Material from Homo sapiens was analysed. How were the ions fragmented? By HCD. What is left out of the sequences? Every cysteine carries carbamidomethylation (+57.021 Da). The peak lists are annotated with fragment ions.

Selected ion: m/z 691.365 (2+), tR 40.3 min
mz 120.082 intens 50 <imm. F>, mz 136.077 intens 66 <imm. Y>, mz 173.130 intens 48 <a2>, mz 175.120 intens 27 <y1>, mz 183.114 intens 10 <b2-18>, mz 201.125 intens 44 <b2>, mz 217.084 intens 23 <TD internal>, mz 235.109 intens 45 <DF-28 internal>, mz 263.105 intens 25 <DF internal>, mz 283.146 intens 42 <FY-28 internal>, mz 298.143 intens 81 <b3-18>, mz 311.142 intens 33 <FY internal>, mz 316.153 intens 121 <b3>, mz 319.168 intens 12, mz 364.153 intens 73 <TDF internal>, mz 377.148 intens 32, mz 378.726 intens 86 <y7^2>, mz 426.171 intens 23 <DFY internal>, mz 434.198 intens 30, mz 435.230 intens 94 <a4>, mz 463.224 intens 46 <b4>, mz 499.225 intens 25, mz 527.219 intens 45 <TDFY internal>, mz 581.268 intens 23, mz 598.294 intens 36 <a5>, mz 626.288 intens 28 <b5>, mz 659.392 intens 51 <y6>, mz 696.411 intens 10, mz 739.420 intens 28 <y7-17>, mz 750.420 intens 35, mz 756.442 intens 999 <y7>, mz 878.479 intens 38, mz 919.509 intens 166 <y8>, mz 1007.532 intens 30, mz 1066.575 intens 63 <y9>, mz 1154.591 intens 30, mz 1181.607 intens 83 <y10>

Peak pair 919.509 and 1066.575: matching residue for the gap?
The residue mass of phenylalanine (F) is 147.068, which matches the gap of 147.066.

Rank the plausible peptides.
VTDFYPGSIQVR
Confidence: almost certain

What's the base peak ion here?
The peak at m/z 756.442 is the ion y7, which here means the last 7 residues (PGSIQVR), charge 1+.

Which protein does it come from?
HLA class II histocompatibility antigen, DP beta 1 chain (HLA-DPB1, P04440), residues 146 to 157.

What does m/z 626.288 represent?
The identity of the m/z 626.288 peak is b5: the first 5 residues (VTDFY), charge 1+.